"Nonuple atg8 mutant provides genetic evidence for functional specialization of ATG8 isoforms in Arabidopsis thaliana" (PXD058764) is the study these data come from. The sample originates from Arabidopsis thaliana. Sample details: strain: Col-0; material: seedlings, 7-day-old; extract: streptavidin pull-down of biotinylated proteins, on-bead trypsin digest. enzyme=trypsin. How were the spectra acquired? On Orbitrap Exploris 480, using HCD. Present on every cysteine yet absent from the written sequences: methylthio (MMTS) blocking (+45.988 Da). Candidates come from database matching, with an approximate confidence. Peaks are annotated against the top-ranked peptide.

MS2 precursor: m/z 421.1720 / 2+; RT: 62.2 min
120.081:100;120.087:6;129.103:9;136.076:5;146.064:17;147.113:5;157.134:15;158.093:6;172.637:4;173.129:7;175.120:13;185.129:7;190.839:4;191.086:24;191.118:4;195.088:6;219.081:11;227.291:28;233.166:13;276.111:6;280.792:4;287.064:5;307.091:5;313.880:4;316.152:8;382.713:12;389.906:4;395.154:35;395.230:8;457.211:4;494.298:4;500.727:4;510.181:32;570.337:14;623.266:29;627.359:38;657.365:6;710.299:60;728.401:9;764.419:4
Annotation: 175.120 = y1, 395.154 = y3, 510.181 = y4, 623.266 = y5, 710.299 = y6, 219.081 = b2, 158.093 = y1-17, 307.091 = y2-17, 191.086 = a2, 316.152 = internal-SLD
Assignment: MSLDACR - high
Elemental formula: C31H56N10O11S3 | Calculated mass: 840.3292 Da | Backbone bonds with an ion: 5 of 6 | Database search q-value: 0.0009 | Neutral mass: 840.329 Da | Stretches of unproven order: A5-C6